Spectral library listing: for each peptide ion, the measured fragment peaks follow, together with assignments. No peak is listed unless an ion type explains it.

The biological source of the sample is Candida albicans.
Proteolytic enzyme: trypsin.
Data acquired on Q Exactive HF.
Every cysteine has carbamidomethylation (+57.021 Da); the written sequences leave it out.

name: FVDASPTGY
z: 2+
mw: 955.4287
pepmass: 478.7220
data:
  120.081: 999  # imm. F
  136.076: 456  # imm. Y
  182.081: 491  # y1
  219.149: 277  # a2
  239.102: 296  # y2
  247.144: 105  # b2
  362.170: 125  # b3
  419.192: 91  # y4-H2O
  433.209: 55  # b4
  437.202: 141  # y4
  520.240: 99  # b5
Estimated confidence: 0.99